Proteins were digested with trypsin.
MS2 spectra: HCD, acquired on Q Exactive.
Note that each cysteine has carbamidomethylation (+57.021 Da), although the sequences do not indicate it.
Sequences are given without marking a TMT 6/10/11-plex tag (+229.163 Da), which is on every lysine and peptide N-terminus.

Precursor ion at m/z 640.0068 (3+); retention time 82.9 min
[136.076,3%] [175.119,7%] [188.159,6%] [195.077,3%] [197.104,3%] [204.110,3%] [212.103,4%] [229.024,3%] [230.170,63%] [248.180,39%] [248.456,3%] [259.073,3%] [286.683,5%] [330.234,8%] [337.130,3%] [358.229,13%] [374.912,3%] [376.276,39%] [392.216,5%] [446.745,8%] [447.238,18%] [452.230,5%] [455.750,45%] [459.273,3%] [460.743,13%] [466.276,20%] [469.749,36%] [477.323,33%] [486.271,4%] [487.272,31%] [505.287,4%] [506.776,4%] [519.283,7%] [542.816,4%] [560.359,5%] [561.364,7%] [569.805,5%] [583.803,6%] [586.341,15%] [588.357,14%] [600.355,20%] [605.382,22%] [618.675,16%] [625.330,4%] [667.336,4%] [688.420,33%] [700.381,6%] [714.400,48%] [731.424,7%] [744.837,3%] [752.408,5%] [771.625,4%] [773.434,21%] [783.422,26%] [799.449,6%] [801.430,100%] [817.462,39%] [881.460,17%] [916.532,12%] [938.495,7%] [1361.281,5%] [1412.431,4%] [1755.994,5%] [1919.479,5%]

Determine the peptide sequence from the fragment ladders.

Precursor (3+) at m/z 640.0068: neutral mass 1916.999 Da.

y series, reading in from the C-terminus, initial value water plus a proton (19.018):
y1 376.276: +357.258 = K(+229.16)
y2 477.323: +101.047 = T
y3 605.382: +128.059 = Q
y5 881.460: +276.078 = tentatively E + M(+15.99), order unknown
MH+ exceeds the last y ion by 1036.55, corresponding to an unread stretch

b series from the N-terminal end, starting value H+ (1.007):
b1 358.229: +357.222 = Q with the terminal +229.16
b2 487.272: +129.043 = E
b3 600.355: +113.083 = L/I
b4 714.400: +114.045 = N
b5 801.430: +87.030 = S
b6 938.495: +137.065 = H

Between the cleavages of b 938.495 and y 881.460, by the precursor mass: 99.06 = V

What the steps support is QELNSHV[gap 276.078]QTK; they leave the rest open. L stands for leucine or isoleucine, which have the same mass.

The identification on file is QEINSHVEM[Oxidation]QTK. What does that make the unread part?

The gap of 276.078 is EM[Oxidation], calculated 276.078.
The whole peptide comes to 1917.003 Da, against 1916.999 measured.

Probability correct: 0.99
Peak identities: {"cleaved tag": 230.170, "a1": 330.234, "b1": 358.229, "y1": 376.276, "a2": 459.273, "b6-H2O++": 460.743, "b6++": 469.749, "y2": 477.323, "b2": 487.272, "b7++": 519.283, "b8++": 583.803, "y3-NH3": 588.357, "b3": 600.355, "y3": 605.382, "precursor-CH4SO+++": 618.675, "y4-CH4SO": 688.420, "b4": 714.400, "a5": 773.434, "b5-H2O": 783.422, "b5": 801.430, "y5-CH4SO": 817.462, "y5": 881.460, "y6-CH4SO": 916.532, "b6": 938.495}